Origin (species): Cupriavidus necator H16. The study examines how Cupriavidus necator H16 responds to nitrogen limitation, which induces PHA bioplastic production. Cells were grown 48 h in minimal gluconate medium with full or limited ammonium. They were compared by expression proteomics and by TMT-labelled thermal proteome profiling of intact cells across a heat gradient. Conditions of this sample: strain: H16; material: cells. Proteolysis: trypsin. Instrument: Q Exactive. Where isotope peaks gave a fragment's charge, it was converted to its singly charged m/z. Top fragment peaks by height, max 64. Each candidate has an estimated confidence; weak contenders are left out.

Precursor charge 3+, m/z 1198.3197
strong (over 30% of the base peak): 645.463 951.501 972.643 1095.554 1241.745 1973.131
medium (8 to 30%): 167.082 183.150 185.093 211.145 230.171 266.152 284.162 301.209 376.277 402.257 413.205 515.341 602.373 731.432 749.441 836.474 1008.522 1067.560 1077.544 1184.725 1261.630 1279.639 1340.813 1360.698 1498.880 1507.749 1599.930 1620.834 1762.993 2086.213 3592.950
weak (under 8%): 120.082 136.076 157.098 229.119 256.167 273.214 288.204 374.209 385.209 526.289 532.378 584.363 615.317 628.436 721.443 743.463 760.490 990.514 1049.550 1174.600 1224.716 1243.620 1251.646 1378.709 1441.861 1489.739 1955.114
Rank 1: [+229.1629]-ATLSFSDGSPSVELPIYTGTVGPDVIDIRK[+229.1629] (99%)
Bonds covered: 25 of 29
Taxon: Cupriavidus necator
Observed mass: 3591.937 Da
Fragment assignments: 120.082: imm(F); 136.076: imm(Y); 157.098: int(VG); 167.082: int(SP-H2O); 183.150: int(LP-CO); 185.093: int(SP); 211.145: int(LP); 229.119: int(VE); 230.171: whole tag; 266.152: int(PSV-H2O); 273.214: a(1); 284.162: int(PSV); 301.209: b(1); 374.209: int(PIY); 376.277: y(1); 402.257: b(2); 413.205: int(PSVE); 515.341: b(3); 526.289: int(PSVEL); 532.378: y(2); 584.363: b(4)-H2O; 602.373: b(4); 628.436: y(3)-NH3; 645.463: y(3); 721.443: a(5); 731.432: b(5)-H2O; 743.463: y(4)-NH3; 749.441: b(5); 760.490: y(4); 836.474: b(6); 951.501: b(7); 972.643: y(6); 990.514: b(8)-H2O; 1008.522: b(8); 1067.560: a(9); 1077.544: b(9)-H2O; 1095.554: b(9); 1174.600: b(10)-H2O; 1184.725: y(8); 1224.716: y(9)-NH3; 1241.745: y(9); 1251.646: a(11); 1261.630: b(11)-H2O; 1279.639: b(11); 1340.813: y(10); 1360.698: b(12)-H2O; 1378.709: b(12); 1441.861: y(11); 1489.739: b(13)-H2O; 1498.880: y(12); 1507.749: b(13); 1599.930: y(13); 1620.834: b(14); 1762.993: y(14); 1955.114: y(16)-H2O; 1973.131: y(16); 2086.213: y(17); 3592.950: p